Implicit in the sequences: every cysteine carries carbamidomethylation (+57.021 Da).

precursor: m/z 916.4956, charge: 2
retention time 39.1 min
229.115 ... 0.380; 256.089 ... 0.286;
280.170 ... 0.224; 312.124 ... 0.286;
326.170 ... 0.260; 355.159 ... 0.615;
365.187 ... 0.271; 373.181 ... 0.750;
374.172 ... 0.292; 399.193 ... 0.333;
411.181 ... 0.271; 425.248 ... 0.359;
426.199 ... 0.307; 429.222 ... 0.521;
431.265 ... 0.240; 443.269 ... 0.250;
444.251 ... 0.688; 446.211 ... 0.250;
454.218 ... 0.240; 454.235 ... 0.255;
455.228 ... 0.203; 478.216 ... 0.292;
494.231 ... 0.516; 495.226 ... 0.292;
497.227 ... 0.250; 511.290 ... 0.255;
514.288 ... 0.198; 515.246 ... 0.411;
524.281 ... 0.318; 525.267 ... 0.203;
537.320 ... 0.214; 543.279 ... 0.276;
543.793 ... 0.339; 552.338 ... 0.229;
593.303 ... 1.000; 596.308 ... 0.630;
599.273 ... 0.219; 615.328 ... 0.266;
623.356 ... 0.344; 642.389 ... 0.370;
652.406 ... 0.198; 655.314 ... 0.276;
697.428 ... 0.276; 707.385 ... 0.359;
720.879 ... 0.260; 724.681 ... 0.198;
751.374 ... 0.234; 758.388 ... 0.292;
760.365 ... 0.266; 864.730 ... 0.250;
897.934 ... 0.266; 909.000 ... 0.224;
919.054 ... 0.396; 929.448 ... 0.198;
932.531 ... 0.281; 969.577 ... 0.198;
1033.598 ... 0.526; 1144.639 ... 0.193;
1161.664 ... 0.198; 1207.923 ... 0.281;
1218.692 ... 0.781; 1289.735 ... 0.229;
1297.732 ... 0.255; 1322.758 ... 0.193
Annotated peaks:
y(3)	365.187
y(4)	494.231
y(5)	593.303
y(9)	1033.598
y(10)	1161.664
y(11)	1218.692
y(12)	1289.735
b(4)	373.181
b(6)	543.279
y(6)-CH4SO	642.389
y(10)-NH3	1144.639
b(4)-H2O	355.159
b(5)-H2O	454.235
b(6)-H2O	525.267
b(7)-H2O	596.308
Leading candidate: VGDTVAAGQTLLIVEAM(+15.99)K, 90%
Molecular formula: C79H138N20O27S
Theoretical neutral mass: 1830.9761 Da
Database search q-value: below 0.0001
Source protein: Biotin carboxyl carrier protein of acetyl-CoA carboxylase (CCNA_01960, A0A0H3C9I8)
Location: 119-136
Taxon: Caulobacter vibrioides
Order taken from the database: V1-T4, V5-A6, T10-I13, A16-K18

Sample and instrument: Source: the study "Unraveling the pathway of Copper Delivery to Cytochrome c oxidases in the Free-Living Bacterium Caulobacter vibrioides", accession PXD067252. Sample species: Caulobacter vibrioides NA1000. Conditions of this sample: strain: NA1000; material: whole cells. The protein sample was treated with trypsin for digestion. Acquisition instrument: timsTOF Pro.